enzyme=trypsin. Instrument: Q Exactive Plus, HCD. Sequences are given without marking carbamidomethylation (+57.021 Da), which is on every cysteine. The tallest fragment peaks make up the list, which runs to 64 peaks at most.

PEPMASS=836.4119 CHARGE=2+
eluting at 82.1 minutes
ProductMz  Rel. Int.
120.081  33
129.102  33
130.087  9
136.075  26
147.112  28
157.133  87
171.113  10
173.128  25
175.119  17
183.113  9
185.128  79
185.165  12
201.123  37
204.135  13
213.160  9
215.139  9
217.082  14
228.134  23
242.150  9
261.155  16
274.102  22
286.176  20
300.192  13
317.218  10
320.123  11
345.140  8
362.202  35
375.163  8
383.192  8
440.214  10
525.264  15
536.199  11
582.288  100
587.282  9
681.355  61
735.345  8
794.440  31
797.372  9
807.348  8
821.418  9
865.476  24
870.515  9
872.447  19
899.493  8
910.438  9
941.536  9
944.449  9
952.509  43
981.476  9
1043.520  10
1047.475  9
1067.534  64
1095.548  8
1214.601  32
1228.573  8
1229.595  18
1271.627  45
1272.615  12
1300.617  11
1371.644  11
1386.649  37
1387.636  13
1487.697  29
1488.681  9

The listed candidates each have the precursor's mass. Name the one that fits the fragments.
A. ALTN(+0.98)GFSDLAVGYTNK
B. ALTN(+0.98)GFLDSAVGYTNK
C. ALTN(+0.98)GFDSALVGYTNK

Answer: C
Compare the matched b and y ions: 15 for A, 13 for B and 17 for C.

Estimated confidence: very strong
Fragment ions:
y5 582.29
a2 157.13
b2 185.13
y10 1067.53
y6 681.36
y12 1271.63
y9 952.51
y13 1386.65
y3 362.20
Imm-F 120.08
y1-H2O 129.10
y11 1214.60
y7 794.44
y14 1487.70
y1 147.11
Imm-Y 136.08
y8 865.48
TN(+0.98)G internal 274.10
b3 286.18
y2 261.16
y4 525.26
TN(+0.98) internal 217.08
LV-CO internal 185.17
N(+0.98)GF internal 320.12
b5-H2O 440.21
LT internal 215.14
b6-H2O 587.28
LV internal 213.16
y1-NH3 130.09
b4-H2O 383.19
b8 807.35
y14-H2O++ 735.35